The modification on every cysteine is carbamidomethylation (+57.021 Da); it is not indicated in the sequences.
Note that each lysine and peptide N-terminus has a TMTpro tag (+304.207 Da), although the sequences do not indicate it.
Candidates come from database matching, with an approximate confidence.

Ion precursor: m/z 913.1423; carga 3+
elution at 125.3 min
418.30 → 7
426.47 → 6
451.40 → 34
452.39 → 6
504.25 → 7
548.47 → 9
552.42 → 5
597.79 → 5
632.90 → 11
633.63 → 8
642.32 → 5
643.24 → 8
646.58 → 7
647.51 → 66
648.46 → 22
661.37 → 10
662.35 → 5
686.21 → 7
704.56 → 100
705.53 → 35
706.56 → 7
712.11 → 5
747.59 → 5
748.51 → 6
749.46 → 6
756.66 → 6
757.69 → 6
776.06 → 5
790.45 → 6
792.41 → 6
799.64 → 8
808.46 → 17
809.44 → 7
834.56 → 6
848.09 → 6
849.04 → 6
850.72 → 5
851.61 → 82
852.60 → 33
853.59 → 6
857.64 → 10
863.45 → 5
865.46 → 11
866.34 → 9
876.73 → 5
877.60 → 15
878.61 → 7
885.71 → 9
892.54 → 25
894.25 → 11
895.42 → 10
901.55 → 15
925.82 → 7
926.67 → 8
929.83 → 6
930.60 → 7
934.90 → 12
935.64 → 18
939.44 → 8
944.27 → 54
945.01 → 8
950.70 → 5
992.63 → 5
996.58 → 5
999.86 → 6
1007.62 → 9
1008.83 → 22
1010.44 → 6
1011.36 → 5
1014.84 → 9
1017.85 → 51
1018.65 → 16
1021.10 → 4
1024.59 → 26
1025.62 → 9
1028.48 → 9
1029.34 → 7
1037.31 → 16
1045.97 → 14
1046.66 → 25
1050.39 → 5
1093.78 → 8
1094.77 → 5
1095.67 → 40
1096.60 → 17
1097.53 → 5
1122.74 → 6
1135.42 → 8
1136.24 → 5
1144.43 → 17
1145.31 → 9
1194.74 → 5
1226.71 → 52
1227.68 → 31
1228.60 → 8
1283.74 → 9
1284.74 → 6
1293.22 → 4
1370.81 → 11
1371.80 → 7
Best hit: TNLDEFAMGSGSTDGVFGPVK
P(correct): 99%
Also possible: -
Mods: only the fixed ones; Calculated mass: 2736.3926 Da; Precursor error: +4.6 ppm; Cleavages seen: 13 of 20; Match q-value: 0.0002; Protein: Glutamyl-tRNA(Gln) amidotransferase subunit A, mitochondrial (QRSL1, Q9H0R6); Neutral mass: 2736.405 Da
Labelled peaks:
* 451.40 = y1
* 452.39 = y1 isotope
* 647.51 = y3
* 648.46 = y3 isotope
* 704.56 = y4
* 705.53 = y4 isotope
* 748.51 = b4
* 756.66 = y13++
* 808.46 = b13++
* 834.56 = y5-NH3
* 851.61 = y5
* 852.60 = y5 isotope
* 857.64 = y15++
* 877.60 = b5
* 878.61 = b5 isotope
* 885.71 = b15-H2O++
* 944.27 = b16++
* 950.70 = y6
* 1007.62 = y7 or b6-NH3
* 1017.85 = b17++
* 1024.59 = b6
* 1025.62 = b6 isotope
* 1045.97 = b18++
* 1095.67 = b7
* 1096.60 = b7 isotope
* 1122.74 = y8
* 1144.43 = b20++
* 1226.71 = b8
* 1227.68 = b8 isotope
* 1283.74 = b9
* 1284.74 = b9 isotope
* 1370.81 = b10
* 1371.80 = b10 isotope

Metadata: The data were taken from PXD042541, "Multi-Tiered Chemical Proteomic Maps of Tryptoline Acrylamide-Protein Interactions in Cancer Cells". The sample analysed here came from Homo sapiens. Experimental condition: strain: Ramos; material: cells. Digestion enzyme: trypsin. MS/MS fragmentation: CID. MS2 resolution: low (0.5 m/z tolerance).